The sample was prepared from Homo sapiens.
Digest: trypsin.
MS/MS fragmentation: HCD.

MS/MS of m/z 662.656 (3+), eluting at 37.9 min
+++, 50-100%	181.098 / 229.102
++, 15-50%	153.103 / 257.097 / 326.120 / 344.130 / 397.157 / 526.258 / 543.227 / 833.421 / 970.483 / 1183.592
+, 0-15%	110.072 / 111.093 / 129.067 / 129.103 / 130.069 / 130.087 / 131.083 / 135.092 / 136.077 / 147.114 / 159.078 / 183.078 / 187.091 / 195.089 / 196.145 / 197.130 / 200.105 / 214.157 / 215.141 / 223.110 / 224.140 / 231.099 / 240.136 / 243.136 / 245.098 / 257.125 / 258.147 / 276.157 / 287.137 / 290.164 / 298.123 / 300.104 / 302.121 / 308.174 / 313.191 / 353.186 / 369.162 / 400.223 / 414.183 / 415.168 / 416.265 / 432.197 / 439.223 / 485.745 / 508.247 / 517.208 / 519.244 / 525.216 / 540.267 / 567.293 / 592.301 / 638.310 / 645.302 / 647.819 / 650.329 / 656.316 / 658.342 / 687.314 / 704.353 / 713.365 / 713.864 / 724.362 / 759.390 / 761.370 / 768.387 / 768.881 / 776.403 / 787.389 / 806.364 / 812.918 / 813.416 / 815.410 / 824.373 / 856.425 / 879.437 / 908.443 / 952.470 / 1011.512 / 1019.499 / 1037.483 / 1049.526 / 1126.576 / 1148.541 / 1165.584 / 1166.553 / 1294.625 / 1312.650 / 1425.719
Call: [Acetyl]-TMSAQIEGGVHGLHSYEK
Est. probability: 0.99
Molecular formula: C85H132N24O29S | Theoretical neutral mass: 1984.9313 Da | Bonds covered: 13 of 17 | Source protein: Inosine-5'-monophosphate dehydrogenase 1 (IMPDH1, P20839) | Neutral mass: 1984.946 Da | Order taken from the database: T1-M2, A4-Q5, G9-V10, L13-H14
Marked peaks:
147.114  y1
276.157  y2
439.223  y3
526.258  y4
776.403  y6
833.421  y7
970.483  y8
485.745  y8(2+)
1126.576  y10
1183.592  y11
592.301  y11(2+)
1312.650  y12
1425.719  y13
713.365  y13(2+)
812.918  y15(2+)
856.425  y16(2+)
129.103  y1-18
130.087  y1-17
258.147  y2-18
130.069  y2-17(2+)
508.247  y4-18
645.302  y5-18
815.410  y7-18
952.470  y8-18
1165.584  y11-18
1166.553  y11-17
1294.625  y12-18
647.819  y12-18(2+)
704.353  y13-18(2+)
768.387  y14-18(2+)
768.881  y14-17(2+)
257.097  b2-18
344.130  b3-18
415.168  b4-18
543.227  b5-18
656.316  b6-18
131.083  SA-28 internal
159.078  SA internal
195.089  HG internal
200.105  AQ internal
215.141  IE-28 internal
243.136  IE internal
287.137  SAQ internal
308.174  HGL internal
313.191  AQI internal
400.223  SAQI internal
517.208  HSYE internal
110.072  immonium H
136.077  immonium Y
713.864  y13(2+) 13C
813.416  y15(2+) 13C